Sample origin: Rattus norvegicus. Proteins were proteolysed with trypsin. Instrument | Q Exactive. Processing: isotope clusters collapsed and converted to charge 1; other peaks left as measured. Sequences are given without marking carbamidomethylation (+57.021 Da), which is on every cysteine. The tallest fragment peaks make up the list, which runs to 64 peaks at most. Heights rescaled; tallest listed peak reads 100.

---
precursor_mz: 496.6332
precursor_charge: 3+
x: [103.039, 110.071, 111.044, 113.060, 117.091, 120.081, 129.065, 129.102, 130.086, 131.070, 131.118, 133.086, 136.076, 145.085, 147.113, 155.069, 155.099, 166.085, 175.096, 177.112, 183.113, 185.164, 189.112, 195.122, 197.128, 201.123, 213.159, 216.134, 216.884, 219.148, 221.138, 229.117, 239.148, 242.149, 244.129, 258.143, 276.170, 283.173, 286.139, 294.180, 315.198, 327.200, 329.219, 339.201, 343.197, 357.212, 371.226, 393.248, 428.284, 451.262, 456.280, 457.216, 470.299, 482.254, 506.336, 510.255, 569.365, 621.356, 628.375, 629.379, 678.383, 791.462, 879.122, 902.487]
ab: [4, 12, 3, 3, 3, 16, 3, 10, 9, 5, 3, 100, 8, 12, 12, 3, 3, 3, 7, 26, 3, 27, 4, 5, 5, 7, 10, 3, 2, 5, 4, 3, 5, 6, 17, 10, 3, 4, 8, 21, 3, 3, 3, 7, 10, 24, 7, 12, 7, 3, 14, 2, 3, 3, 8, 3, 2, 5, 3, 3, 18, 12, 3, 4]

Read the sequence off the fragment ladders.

The precursor, m/z 496.6332 with charge state 3+, has neutral mass 1486.878 Da.

From a start of water plus a proton (19.018), the y ions read from the C-terminal end:
y1 147.113: +128.095 = K
y2 294.180: +147.067 = F
y3 393.248: +99.068 = V
y4 506.336: +113.088 = L/I
y5 621.356: +115.020 = maybe D
y6 678.383: +57.027 = G
y7 791.462: +113.079 = L/I
From the last y ion up to MH+: 696.42 = unidentified residues

b ions read from the N-terminal end; the starting point is a proton (1.007):
b2 213.159: +212.152 = a gap that could be L/I + V
b4 357.212: +144.053 = a gap that could be G + S
b5 456.280: +99.068 = V
b6 569.365: +113.085 = L/I

Between the cleavages of b 569.365 and y 791.462, by the precursor mass: 128.07 = Q

Combined: [212.152][144.053]VLQLG[115.020]LVFK. These steps give only the mass of each gap. Leu and Ile weigh the same, so both are written L.

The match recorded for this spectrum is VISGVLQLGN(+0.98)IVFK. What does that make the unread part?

212.152 Da is VI, whose residues add up to 212.152.
144.053 Da is SG, whose residues add up to 144.053.
115.020 Da is N(+0.98), whose residues add up to 115.027.
Peptide mass: 1486.876 Da (calculated).

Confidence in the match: 99%
Assigned peaks: Imm-F (120.08), y1-18 (129.10), y1-17 (130.09), y1 (147.11), a2 (185.16), y3(2+) (197.13), b2 (213.16), internal SGV (244.13), internal ISG (258.14), y2-18 (276.17), internal LGN(+0.98) (286.14), y2 (294.18), a4 (329.22), b4-18 (339.20), b4 (357.21), y3 (393.25), a5 (428.28), b5 (456.28), y4 (506.34), b6 (569.37), y5 (621.36), y6 (678.38), y7 (791.46), y8-17 (902.49)